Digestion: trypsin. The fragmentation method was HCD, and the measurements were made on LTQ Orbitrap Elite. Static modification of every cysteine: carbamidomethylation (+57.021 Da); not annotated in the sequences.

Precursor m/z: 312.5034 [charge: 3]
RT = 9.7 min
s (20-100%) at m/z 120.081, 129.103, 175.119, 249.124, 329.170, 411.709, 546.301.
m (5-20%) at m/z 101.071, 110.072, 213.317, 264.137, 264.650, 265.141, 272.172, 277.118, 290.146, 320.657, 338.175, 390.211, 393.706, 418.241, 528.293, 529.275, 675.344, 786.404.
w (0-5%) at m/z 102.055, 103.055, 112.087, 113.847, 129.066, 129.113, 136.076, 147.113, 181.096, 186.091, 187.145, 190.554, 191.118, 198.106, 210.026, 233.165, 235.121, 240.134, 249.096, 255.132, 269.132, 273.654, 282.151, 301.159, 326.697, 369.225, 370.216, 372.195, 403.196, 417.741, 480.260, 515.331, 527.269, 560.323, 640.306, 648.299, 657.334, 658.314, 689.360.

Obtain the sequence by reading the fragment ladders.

Converting the precursor at m/z 312.5034 (3+) to neutral mass gives 934.488 Da.

y ladder from the C-terminus, baseline water + proton = 19.018:
y1 175.119: +156.101 = R
y2 290.146: +115.027 = D
y3 418.241: +128.095 = K
y4 546.301: +128.060 = Q
y5 675.344: +129.043 = E
Taking the last y ion from MH+ leaves 260.15 = maybe F + L/I; order not shown

So far the sequence reads (260.15 Da)EQKDR, with masses in place of the unread parts.

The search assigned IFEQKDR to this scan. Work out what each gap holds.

IF accounts for the 260.15 gap (calc. 260.152).
Whole peptide: calculated 934.487 Da, measured 934.488.

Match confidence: 0.99
Fragment annotation:
  101.071 immonium Q
  102.055 immonium E
  112.087 immonium R-NH3
  120.081 immonium F
  129.113 immonium R
  175.119 y1+
  233.165 a2+
  249.124 internal-FE-CO
  264.650 y4-H2O++
  265.141 y4-NH3++
  273.654 y4++
  277.118 internal-FE
  290.146 y2+
  329.170 y5-H2O++
  338.175 y5++
  372.195 b3-H2O+
  403.196 y6-NH3++
  411.709 y6++
  418.241 y3+
  528.293 y4-H2O+
  529.275 y4-NH3+
  546.301 y4+
  657.334 y5-H2O+
  658.314 y5-NH3+
  675.344 y5+